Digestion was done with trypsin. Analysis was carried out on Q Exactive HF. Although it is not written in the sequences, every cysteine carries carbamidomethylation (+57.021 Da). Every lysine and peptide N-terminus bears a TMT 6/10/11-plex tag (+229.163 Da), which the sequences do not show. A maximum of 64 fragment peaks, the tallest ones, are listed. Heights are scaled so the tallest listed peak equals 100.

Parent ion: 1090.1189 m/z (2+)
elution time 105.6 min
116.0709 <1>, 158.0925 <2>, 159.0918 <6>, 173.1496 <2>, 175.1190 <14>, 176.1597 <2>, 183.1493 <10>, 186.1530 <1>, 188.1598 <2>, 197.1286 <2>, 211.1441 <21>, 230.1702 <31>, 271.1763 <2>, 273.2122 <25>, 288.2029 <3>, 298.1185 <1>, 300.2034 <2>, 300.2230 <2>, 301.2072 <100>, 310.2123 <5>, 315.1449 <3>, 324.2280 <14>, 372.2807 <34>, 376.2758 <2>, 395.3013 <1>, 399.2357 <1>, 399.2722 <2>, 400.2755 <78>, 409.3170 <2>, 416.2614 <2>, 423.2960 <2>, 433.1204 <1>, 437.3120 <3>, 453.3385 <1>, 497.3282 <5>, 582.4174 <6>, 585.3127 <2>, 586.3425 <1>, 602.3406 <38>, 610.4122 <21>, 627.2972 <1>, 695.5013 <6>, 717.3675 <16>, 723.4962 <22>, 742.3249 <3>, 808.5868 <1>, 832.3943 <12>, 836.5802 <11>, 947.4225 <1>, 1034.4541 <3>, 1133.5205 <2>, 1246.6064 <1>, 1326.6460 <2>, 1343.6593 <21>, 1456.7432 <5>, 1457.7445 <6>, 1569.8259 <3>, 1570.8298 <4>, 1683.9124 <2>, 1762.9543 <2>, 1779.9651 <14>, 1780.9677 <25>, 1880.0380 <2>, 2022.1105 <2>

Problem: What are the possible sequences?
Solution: AVPLLLPLVSDDDWQIR
Probability correct: 99%

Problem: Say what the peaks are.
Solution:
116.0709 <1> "none", 158.0925 <2> "y1-17", 159.0918 <6> "Imm-W", 173.1496 <2> "none", 175.1190 <14> "y1", 176.1597 <2> "none", 183.1493 <10> "int(PL-28)", 186.1530 <1> "none", 188.1598 <2> "none", 197.1286 <2> "int(VP)", 211.1441 <21> "int(PL)", 230.1702 <31> "tag ion", 271.1763 <2> "y2-17", 273.2122 <25> "a1", 288.2029 <3> "y2", 298.1185 <1> "none", 300.2034 <2> "none", 300.2230 <2> "none", 301.2072 <100> "b1", 310.2123 <5> "int(VPL)", 315.1449 <3> "int(WQ)", 324.2280 <14> "int(PLL)", 372.2807 <34> "a2", 376.2758 <2> "none", 395.3013 <1> "none", 399.2357 <1> "y3-17", 399.2722 <2> "none", 400.2755 <78> "b2", 409.3170 <2> "none", 416.2614 <2> "y3", 423.2960 <2> "int(VPLL)", 433.1204 <1> "int(SDDD)", 437.3120 <3> "int(PLLL)", 453.3385 <1> "none", 497.3282 <5> "b3", 582.4174 <6> "a4", 585.3127 <2> "y4-17", 586.3425 <1> "none", 602.3406 <38> "y4", 610.4122 <21> "b4", 627.2972 <1> "int(PLVSDD)", 695.5013 <6> "a5", 717.3675 <16> "y5", 723.4962 <22> "b5", 742.3249 <3> "none", 808.5868 <1> "a6", 832.3943 <12> "y6", 836.5802 <11> "b6", 947.4225 <1> "y7", 1034.4541 <3> "y8", 1133.5205 <2> "y9", 1246.6064 <1> "y10", 1326.6460 <2> "none", 1343.6593 <21> "y11", 1456.7432 <5> "y12", 1457.7445 <6> "y12 M+1", 1569.8259 <3> "y13", 1570.8298 <4> "y13 M+1", 1683.9124 <2> "none", 1762.9543 <2> "none", 1779.9651 <14> "y15", 1780.9677 <25> "y15 M+1", 1880.0380 <2> "none", 2022.1105 <2> "none"